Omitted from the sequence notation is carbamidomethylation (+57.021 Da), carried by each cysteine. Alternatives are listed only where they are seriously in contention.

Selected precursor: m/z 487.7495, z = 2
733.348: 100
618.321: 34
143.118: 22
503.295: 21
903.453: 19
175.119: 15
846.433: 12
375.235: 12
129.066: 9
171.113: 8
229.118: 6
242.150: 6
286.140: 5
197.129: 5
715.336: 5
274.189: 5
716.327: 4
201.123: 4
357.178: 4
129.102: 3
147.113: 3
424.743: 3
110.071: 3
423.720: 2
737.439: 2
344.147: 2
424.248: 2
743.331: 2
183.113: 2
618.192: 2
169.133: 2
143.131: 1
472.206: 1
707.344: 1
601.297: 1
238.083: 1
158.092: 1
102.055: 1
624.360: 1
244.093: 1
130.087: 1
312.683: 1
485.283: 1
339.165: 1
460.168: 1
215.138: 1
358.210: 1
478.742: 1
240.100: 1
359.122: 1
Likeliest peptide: AGLDDQTVR (near certain, 99%)
Precursor error: +1.6 ppm | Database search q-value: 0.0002 | Species: Ramazzottius varieornatus | Order not shown by the fragments: none
Peak identities:
* 733.348 = y(6)
* 618.321 = y(5)
* 143.118 = int(GL-28)
* 503.295 = y(4)
* 903.453 = y(8)
* 175.119 = y(1)
* 846.433 = y(7)
* 375.235 = y(3)
* 129.066 = b(2)
* 171.113 = int(GL)
* 229.118 = int(LD)
* 242.150 = b(3)
* 286.140 = int(GLD)
* 715.336 = y(6)-18
* 274.189 = y(2)
* 716.327 = y(6)-17
* 201.123 = int(TV)
* 357.178 = b(4)
* 423.720 = y(7)^2
* 344.147 = int(LDD)
* 183.113 = int(TV-18)
* 472.206 = b(5)
* 601.297 = y(5)-17
* 158.092 = y(1)-17
* 244.093 = int(DQ)
* 485.283 = y(4)-18
* 339.165 = b(4)-18
* 460.168 = int(DDQT)
* 358.210 = y(3)-17
* 478.742 = parent-18^2
* 359.122 = int(DDQ)

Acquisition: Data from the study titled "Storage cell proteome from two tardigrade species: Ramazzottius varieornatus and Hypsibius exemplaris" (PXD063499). Species in the dataset: Ramazzottius varieornatus and Hypsibius exemplaris. Two tardigrade species with different desiccation tolerance were compared by proteomics of their isolated storage cells, aiming to identify protein differences that could explain the tolerance disparity. Storage cells were isolated from starved adult animals of each species. Sample conditions: material: storage cells; treatment: starved 48 h. Peptides were generated by digestion with trypsin. Recorded with HCD fragmentation (instrument: Orbitrap Exploris 480).